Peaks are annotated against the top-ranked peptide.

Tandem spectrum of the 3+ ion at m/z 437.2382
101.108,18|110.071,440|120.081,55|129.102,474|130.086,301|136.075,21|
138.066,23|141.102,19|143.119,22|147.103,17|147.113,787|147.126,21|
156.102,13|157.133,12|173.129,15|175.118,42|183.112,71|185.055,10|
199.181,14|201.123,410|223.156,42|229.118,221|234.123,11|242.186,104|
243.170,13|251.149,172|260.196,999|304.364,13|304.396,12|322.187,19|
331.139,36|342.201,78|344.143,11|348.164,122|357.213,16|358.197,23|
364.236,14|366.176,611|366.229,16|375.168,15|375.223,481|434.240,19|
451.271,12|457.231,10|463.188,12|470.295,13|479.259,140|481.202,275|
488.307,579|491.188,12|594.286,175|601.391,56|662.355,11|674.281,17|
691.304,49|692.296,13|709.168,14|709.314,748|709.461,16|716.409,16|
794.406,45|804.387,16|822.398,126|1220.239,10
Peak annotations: 147.113 y1+, 260.196 y2+, 375.223 y3+, 488.307 y4+, 601.391 y5+, 229.118 b2+, 366.176 b3+, 479.259 b4+, 594.286 b5+, 709.314 b6+, 822.398 b7+, 129.102 y1-H2O+, 130.086 y1-NH3+, 242.186 y2-H2O+, 243.170 y2-NH3+, 357.213 y3-H2O+, 358.197 y3-NH3+, 470.295 y4-H2O+, 348.164 b3-H2O+, 691.304 b6-H2O+, 804.387 b7-H2O+, 201.123 a2+, 794.406 a7+, 223.156 LH-CO internal, 251.149 LH internal, 342.201 DLL internal, 344.143 LDD internal, 364.236 LHL internal, 457.231 LDDL internal, 481.202 HLDD internal, 101.108 imm. K, 110.071 imm. H
Putative peptide: DLHLDDLLDLK
Confidence: near certain
PTMs: none
Elemental formula: C58H96N14O20
Monoisotopic mass: 1308.6925 Da
Precursor mass error: +0.2 ppm
Intensity explained: 92%
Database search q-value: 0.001
Measured neutral mass: 1308.693 Da

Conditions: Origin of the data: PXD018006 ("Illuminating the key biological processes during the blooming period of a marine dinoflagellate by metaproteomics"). Sample from Prorocentrum donghaiense. Sample details: material: cells (field phytoplankton); setting: coastal sea, dinoflagellate bloom area; extract: tryptic peptides, high-pH reversed-phase fraction. Proteolysis: trypsin. The instrument in this experiment was Q Exactive HF; ions were fragmented by HCD.